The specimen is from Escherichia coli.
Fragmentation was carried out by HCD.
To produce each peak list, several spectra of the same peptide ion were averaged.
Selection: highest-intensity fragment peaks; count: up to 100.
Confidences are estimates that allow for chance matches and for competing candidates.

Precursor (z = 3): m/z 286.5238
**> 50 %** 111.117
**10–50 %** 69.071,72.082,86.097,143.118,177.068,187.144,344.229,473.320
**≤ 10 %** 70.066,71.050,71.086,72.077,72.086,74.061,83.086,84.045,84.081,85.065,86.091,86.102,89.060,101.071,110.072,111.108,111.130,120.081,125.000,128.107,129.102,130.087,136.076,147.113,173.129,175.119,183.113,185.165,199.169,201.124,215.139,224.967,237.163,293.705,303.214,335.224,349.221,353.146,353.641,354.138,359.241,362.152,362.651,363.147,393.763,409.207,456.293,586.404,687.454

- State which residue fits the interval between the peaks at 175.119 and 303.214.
  The step is 128.095; lysine (K) has residue mass 128.095 and matches it.

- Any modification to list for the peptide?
  Modifications to report: none.

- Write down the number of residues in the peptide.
  Length: 8 residues.

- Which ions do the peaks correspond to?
  y1 at 175.119, y2 at 303.214, y4 at 473.320, y4 2+ at 237.163, y5 at 586.404, y5 2+ at 293.705, y6 at 687.454, y6 2+ at 344.229, y7 2+ at 393.763, y4-NH3 at 456.293, y6-H2O 2+ at 335.224, a2 at 143.118, imm(V) at 72.082, imm(T) at 74.061, imm(K-NH3) at 84.081, imm(L/I) at 86.097

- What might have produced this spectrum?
  AVTLGLKR
Conf.: confident
Lower-ranked matches: none